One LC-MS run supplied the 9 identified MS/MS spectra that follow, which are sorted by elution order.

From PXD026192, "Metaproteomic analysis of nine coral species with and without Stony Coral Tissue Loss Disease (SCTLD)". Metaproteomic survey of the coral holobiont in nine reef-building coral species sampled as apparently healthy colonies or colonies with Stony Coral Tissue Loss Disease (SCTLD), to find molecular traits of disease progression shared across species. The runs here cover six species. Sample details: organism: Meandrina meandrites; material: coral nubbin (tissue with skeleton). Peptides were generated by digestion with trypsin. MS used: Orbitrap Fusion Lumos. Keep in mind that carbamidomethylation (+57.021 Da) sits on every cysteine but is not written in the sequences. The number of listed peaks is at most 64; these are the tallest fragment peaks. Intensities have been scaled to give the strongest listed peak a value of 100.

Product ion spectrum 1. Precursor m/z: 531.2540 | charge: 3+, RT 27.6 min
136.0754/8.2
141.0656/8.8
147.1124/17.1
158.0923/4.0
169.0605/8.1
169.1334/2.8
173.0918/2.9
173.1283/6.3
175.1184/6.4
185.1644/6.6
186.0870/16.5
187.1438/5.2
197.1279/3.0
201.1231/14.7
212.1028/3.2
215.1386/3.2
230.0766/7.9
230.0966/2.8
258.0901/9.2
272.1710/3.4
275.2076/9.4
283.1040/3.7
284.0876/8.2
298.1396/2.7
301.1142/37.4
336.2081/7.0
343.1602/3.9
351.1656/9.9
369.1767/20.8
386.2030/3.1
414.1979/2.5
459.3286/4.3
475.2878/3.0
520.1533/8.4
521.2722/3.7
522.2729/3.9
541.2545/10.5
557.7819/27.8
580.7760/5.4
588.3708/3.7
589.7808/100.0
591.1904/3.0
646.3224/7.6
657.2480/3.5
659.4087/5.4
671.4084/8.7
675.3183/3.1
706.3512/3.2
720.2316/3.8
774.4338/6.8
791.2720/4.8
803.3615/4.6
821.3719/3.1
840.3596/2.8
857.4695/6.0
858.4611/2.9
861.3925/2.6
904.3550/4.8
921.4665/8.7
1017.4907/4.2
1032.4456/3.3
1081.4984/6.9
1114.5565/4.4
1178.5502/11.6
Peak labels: y1 (147.11), a2 (158.09), b2-NH3 (169.06), b2 (186.09), int. ND (230.08), int. PC-CO (230.10), int. PC (258.09), y2 (275.21), b3-H2O (283.10), b3-NH3 (284.09), b3 (301.11), int. NDI (343.16), a4 (386.20), b4 (414.20), y4 (459.33), int. PCM(+15.99)D (520.15), y9^2 (541.25), y10-CH4SO^2 (557.78), y10-H2O^2 (580.78), y5 (588.37), y10^2 (589.78), int. PCM(+15.99)DA (591.19), y11^2 (646.32), y6 (659.41), int. PCM(+15.99)DAE (720.23), y7 (774.43), y8-CH4SO (857.47), y8 (921.47), y9 (1081.50), y10-CH4SO (1114.56), y10 (1178.55)
Match: ANDIPCM(+15.99)DAEALKK
Estimated confidence: 0.99
Mods: oxidation on M7

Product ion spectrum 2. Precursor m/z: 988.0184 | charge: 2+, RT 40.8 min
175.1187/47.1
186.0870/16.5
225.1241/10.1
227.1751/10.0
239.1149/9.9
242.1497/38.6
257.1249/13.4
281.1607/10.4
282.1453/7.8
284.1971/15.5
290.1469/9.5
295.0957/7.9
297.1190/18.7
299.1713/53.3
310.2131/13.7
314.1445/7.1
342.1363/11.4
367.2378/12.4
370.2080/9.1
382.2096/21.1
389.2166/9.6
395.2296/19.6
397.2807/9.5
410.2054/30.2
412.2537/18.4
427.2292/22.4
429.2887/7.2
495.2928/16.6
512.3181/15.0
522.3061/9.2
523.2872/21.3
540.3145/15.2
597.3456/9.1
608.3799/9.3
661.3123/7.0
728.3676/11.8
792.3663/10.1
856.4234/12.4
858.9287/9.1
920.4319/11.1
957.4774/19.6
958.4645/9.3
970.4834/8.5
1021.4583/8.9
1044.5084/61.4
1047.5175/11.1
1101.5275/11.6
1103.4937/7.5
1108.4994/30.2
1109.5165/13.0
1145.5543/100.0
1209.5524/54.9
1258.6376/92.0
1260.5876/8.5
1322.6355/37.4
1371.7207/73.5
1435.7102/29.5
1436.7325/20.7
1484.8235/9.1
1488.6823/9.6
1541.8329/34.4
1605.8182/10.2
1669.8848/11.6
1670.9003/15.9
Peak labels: y1 (175.12), b2-NH3 (225.12), b2 (242.15), int. GLL (284.20), y2 (290.15), int. QGL (299.17), int. QQG (314.14), b3 (370.21), y3 (389.22), int. GLLL (397.28), b4-NH3 (410.21), int. QGLL (412.25), b4 (427.23), a5 (512.32), b5-H2O (522.31), b5-NH3 (523.29), b5 (540.31), y6-CH4SO (728.37), y6 (792.37), y7-CH4SO (856.42), y15-NH3^2 (858.93), y7 (920.43), y8-CH4SO (957.48), y9-CH4SO (1044.51), y9 (1108.50), y10-CH4SO (1145.55), y10 (1209.55), y11-CH4SO (1258.64), y11 (1322.64), y12-CH4SO (1371.72), y12 (1435.71), y14-CH4SO (1541.83), y14 (1605.82), y15-CH4SO (1669.88), y15-CH4SO isotope (1670.90)
Match: LQQGLLLTSTQQQM(+15.99)VDR
Estimated confidence: 0.99
Mods: oxidation on M14

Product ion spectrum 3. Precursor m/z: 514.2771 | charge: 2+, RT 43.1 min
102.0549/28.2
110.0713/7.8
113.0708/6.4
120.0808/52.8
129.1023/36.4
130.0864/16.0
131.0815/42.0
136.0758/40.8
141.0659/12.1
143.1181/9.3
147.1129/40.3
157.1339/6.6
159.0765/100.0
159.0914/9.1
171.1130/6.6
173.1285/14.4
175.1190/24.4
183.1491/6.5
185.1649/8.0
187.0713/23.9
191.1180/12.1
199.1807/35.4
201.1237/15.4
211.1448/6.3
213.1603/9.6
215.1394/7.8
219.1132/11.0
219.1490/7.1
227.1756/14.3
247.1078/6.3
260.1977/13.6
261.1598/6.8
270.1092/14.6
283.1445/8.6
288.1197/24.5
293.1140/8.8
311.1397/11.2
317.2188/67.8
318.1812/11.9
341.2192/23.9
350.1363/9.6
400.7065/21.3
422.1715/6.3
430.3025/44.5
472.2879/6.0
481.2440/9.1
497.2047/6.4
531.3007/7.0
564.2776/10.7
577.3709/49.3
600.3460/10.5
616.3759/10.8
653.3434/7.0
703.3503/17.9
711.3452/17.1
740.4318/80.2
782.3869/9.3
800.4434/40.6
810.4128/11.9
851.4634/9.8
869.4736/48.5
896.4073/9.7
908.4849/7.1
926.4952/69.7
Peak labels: imm E (102.05), imm F (120.08), y1-H2O (129.10), y1-NH3 (130.09), a2 (131.08), imm Y (136.08), b2-H2O (141.07), int. IG-CO (143.12), y1 (147.11), b2 (159.08), int. IG (171.11), int. GE (187.07), y2 (260.20), int. FI (261.16), b3-H2O (270.11), int. YF-CO (283.14), b3 (288.12), int. EY (293.11), int. YF (311.14), y3 (317.22), int. FIG (318.18), int. GEY (350.14), y4 (430.30), int. YFIG (481.24), int. GEYF (497.20), y5 (577.37), y6 (740.43), y7-H2O (851.46), y7 (869.47), y8-H2O (908.48), y8 (926.50)
Match: TGEYFIGLK
Estimated confidence: 0.99
Mods: none

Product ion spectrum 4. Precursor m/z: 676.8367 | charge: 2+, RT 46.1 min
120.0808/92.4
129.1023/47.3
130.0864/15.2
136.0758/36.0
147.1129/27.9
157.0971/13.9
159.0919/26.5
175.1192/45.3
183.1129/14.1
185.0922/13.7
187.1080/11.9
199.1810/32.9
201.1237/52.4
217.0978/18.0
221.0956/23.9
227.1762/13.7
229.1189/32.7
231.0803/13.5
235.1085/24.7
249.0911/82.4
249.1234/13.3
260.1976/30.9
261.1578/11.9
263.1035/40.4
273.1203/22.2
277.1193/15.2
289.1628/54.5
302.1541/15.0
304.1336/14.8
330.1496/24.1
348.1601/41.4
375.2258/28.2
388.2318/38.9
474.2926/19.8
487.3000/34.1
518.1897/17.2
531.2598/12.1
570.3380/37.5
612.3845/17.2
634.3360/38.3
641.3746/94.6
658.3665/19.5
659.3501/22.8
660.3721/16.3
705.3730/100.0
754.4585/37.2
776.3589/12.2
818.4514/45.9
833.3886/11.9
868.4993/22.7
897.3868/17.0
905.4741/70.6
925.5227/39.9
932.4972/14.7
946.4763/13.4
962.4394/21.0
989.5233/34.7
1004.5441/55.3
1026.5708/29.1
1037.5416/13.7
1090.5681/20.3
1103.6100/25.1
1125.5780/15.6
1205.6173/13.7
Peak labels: imm F (120.08), y1 (175.12), a2 (235.11), b2 (263.10), int. TGN (273.12), y3 (289.16), y4 (388.23), y5 (487.30), b5-NH3 (518.19), y6-CH4SO (570.34), y6 (634.34), y7-CH4SO (641.37), y7 (705.37), y8-CH4SO (754.46), y8 (818.45), y9-CH4SO (868.50), y10-CH4SO (925.52), y9 (932.50), y10 (989.52), y11-CH4SO (1026.57), y11 (1090.57)
Match: FDTGNLAM(+15.99)VVGGR
Estimated confidence: 0.99
Mods: oxidation on M8

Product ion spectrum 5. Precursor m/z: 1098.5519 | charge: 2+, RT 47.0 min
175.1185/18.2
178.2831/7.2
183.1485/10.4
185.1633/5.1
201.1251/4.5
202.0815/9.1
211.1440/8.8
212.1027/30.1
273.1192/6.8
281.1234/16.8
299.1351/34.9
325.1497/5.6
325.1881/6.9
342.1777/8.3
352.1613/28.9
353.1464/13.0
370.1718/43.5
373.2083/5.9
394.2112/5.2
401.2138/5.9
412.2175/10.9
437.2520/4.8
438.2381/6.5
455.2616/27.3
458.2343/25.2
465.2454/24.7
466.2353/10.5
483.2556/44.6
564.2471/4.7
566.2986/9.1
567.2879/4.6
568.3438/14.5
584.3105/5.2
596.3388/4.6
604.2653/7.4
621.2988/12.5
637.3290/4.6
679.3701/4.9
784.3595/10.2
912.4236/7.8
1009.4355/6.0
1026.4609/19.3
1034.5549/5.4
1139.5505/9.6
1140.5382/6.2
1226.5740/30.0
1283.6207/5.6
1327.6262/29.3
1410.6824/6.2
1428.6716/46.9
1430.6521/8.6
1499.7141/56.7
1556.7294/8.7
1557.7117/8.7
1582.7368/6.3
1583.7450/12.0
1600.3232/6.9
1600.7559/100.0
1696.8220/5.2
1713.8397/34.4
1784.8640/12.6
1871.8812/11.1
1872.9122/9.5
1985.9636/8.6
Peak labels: y1 (175.12), a2 (183.15), int. NS (202.08), b2 (211.14), int. PN (212.10), int. NSA (273.12), int. PNS-H2O (281.12), int. PNS (299.14), b3 (325.19), int. PNSA (370.17), int. SAIT (373.21), b4-H2O (394.21), y3 (401.21), b4 (412.22), a5 (455.26), y4 (458.23), b5-H2O (465.25), b5 (483.26), a6 (568.34), b6 (596.34), y5-NH3 (604.27), y5 (621.30), b7-H2O (679.37), y6 (784.36), y7 (912.42), y8-NH3 (1009.44), y8 (1026.46), y9 (1139.55), y10 (1226.57), y11 (1327.63), y12 (1428.67), y13 (1499.71), y14-H2O (1582.74), y14-H2O isotope (1583.75), y14 (1600.76), y15-NH3 (1696.82), y15 (1713.84), y16 (1784.86), y18 (1985.96)
Match: IPNSAITATTSLNQYYGPER
Estimated confidence: 0.99
Mods: none

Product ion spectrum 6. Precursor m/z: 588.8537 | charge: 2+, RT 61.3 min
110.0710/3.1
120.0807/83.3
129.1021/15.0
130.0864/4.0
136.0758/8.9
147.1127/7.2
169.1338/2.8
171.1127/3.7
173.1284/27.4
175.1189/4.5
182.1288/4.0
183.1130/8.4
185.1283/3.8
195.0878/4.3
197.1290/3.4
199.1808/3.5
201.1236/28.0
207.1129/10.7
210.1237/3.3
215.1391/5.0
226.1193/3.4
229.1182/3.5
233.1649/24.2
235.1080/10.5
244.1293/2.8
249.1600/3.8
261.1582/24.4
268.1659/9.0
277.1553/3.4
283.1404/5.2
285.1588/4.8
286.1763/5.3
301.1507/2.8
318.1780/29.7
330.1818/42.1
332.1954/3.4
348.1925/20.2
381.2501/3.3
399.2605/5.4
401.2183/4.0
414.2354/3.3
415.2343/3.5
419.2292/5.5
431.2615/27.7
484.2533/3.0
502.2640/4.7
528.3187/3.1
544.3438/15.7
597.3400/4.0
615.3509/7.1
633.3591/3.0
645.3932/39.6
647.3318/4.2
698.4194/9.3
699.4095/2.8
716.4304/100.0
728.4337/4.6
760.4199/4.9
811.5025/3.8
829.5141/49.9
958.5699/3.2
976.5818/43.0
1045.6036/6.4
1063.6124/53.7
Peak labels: imm F (120.08), y1-H2O (129.10), y1-NH3 (130.09), y1 (147.11), a2 (173.13), b2-H2O (183.11), int. LA (185.13), b2 (201.12), int. SF-CO (207.11), int. LD (229.12), int. FL-CO (233.16), int. SF (235.11), int. FL (261.16), b3-H2O (330.18), int. FLA (332.20), b3 (348.19), int. SFLA (419.23), b6 (645.39), y7-H2O (698.42), y7-NH3 (699.41), y7 (716.43), b7 (760.42), y8-H2O (811.50), y8 (829.51), y9-H2O (958.57), y9 (976.58), y10-H2O (1045.60), y10 (1063.61)
Match: ISFLALDAAKK
Estimated confidence: 0.99
Mods: none

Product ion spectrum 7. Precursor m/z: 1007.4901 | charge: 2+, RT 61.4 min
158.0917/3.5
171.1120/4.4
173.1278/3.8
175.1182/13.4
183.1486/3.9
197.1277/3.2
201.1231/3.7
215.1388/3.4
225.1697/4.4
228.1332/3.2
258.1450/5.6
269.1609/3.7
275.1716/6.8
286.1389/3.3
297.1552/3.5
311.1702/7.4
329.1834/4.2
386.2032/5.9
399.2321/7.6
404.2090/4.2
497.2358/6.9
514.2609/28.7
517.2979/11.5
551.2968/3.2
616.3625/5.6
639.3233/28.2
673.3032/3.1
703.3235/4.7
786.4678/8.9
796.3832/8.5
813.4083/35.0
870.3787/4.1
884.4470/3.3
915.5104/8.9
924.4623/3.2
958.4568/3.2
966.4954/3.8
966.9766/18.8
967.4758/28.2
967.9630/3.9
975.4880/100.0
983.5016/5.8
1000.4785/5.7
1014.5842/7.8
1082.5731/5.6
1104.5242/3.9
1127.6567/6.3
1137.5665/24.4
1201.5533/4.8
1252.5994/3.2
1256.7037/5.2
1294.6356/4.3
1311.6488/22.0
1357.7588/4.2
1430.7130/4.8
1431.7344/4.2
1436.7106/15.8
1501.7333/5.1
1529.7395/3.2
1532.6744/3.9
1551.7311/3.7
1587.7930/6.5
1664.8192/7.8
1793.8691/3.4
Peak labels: y1-NH3 (158.09), y1 (175.12), b3 (399.23), b4-NH3 (497.24), b4 (514.26), y5-CH4SO (639.32), y5 (703.32), b9-NH3 (966.50), parent-CH4SO^2 (975.49), b9 (983.50), b10 (1082.57), b12-NH3 (1294.64), b12 (1311.65), y13-CH4SO (1436.71), b14 (1529.74), y14-CH4SO (1551.73), y16-CH4SO (1793.87)
Match: RLEDLGDAIVNDFAYM(+15.99)R
Estimated confidence: 0.90
Mods: oxidation on M16

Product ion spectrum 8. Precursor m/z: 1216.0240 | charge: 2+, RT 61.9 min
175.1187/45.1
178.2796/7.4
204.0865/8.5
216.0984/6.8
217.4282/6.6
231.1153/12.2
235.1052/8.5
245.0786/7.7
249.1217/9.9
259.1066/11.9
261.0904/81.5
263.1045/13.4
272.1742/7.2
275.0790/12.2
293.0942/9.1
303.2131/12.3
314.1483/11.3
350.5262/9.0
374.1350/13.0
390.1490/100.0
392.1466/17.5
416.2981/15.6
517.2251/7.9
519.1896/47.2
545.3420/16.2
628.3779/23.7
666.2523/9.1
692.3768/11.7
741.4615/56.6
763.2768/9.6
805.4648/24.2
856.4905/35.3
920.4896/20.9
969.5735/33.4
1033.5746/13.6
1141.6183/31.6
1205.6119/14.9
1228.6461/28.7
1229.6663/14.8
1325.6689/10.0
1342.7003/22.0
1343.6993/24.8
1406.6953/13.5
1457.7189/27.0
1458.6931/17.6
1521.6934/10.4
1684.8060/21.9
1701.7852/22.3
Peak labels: y1 (175.12), a2 (231.12), b2 (259.11), y2 (303.21), int. EFD-H2O (374.14), b3 (390.15), int. EFD (392.15), y3 (416.30), b4 (519.19), y4 (545.34), y5-CH4SO (628.38), b5 (666.25), y5 (692.38), y6-CH4SO (741.46), b6-H2O (763.28), y6 (805.46), y7-CH4SO (856.49), y7 (920.49), y8-CH4SO (969.57), y8 (1033.57), y10-CH4SO (1141.62), y10 (1205.61), y11-CH4SO (1228.65), y12-CH4SO (1342.70), y12-CH4SO isotope (1343.70), y12 (1406.70), y13-CH4SO (1457.72), y15-CH4SO (1701.79)
Match: (-17.03)-QFMEFDEDNSGDIDIM(+15.99)ELKR
Estimated confidence: 0.99
Mods: cyclisation to pyroglutamate on the N-terminus and oxidation on M16

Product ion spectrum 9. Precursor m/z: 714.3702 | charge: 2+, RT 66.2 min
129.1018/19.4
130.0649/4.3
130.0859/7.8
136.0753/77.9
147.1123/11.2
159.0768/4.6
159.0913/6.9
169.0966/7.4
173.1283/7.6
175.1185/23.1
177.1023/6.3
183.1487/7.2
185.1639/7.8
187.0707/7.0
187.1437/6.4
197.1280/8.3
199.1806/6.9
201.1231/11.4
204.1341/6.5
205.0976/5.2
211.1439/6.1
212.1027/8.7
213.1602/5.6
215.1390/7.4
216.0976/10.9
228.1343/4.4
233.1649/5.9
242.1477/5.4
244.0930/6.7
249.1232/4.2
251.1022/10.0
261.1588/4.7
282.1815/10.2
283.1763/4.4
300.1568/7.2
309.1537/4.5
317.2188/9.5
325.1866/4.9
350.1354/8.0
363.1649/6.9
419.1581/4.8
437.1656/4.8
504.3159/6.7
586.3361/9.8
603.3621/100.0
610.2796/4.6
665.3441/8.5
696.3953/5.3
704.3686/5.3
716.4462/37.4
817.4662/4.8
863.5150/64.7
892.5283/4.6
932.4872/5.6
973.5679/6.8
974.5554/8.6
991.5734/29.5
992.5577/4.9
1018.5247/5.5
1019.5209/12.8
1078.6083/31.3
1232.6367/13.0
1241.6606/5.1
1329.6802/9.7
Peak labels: imm Y (136.08), a2 (159.08), int. PA (169.10), y1 (175.12), int. IP-CO (183.15), b2 (187.07), int. IP (211.14), int. SQ (216.10), int. FI-CO (233.16), int. YS (251.10), int. FI (261.16), int. IPA (282.18), b3 (350.14), int. SQF (363.16), b4-H2O (419.16), b4 (437.17), y5-NH3 (586.34), y5 (603.36), y6 (716.45), y7 (863.52), y8-NH3 (974.56), y8 (991.57), y9 (1078.61), y10 (1241.66)
Match: ADYSQFIPALFR
Estimated confidence: 0.99
Mods: none